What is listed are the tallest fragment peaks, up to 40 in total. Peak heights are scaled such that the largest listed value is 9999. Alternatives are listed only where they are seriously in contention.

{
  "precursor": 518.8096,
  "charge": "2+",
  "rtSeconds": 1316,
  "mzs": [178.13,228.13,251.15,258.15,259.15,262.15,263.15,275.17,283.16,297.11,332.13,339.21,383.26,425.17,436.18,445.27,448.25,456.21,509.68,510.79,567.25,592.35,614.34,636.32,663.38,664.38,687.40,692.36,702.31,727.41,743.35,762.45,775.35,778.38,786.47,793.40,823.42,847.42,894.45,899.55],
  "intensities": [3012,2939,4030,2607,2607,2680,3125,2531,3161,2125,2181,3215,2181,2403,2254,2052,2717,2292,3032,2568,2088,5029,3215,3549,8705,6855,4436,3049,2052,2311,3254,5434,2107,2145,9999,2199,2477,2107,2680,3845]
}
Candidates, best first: {"HIVELAVQK": "99%"}
Share of listed intensity explained: 37% | Backbone bonds with an ion: 6 of 8 | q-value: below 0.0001 | Organism: Homo sapiens | Residues the ladder does not order: E4-L5, Q8-K9
Ion assignments:
m/z 251.15: b2
m/z 258.15: y2-NH3
m/z 275.17: y2
m/z 445.27: y4
m/z 592.35: b5
m/z 663.38: b6
m/z 687.40: y6
m/z 762.45: b7
m/z 786.47: y7
m/z 899.55: y8

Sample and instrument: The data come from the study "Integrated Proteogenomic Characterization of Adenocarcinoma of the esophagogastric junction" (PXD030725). This sample is of Homo sapiens origin. Enzymatic digestion was performed using trypsin. Data acquired on autoflex.